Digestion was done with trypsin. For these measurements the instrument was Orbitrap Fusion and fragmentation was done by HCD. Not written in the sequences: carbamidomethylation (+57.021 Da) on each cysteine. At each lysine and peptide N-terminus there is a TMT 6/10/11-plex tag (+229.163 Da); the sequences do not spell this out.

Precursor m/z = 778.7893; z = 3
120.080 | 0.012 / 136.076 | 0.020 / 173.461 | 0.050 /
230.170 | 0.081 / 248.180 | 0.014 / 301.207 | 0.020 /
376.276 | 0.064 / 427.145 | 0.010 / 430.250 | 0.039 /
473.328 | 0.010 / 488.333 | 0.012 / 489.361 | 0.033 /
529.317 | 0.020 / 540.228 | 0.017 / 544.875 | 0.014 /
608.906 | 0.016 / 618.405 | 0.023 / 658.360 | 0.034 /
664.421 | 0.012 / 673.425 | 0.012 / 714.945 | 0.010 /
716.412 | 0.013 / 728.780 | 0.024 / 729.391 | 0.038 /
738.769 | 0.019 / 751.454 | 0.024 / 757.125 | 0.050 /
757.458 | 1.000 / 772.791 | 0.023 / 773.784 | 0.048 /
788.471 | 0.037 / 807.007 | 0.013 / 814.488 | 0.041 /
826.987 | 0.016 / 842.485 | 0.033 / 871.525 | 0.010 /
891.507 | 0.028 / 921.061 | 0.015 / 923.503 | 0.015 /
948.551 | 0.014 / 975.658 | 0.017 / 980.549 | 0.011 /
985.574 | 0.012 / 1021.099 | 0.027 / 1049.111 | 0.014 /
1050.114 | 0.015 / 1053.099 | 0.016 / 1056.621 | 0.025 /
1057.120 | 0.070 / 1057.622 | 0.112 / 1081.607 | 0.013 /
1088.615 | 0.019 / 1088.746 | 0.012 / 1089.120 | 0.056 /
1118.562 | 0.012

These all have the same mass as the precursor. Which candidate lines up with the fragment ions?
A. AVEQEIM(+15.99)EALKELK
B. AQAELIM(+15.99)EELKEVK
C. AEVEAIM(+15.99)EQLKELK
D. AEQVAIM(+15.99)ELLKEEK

Answer: C
b and y ion matches: 10 for A, 2 for B, 17 for C and 3 for D.

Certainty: 0.99
Interpreted peaks:
y1 376.28
y2 489.36
y3 618.41
y4 975.66
y4++ 488.33
y5 1088.75
y5++ 544.88
y6++ 608.91
y7++ 673.43
b1 301.21
b2 430.25
b3 529.32
b4 658.36
b5 729.39
b6 842.49
b8 1118.56
b12++ 923.50
y7-H2O++ 664.42
a6 814.49
parent-CH4SO+++ 757.46
parent-H2O+++ 772.79
tag ion 230.17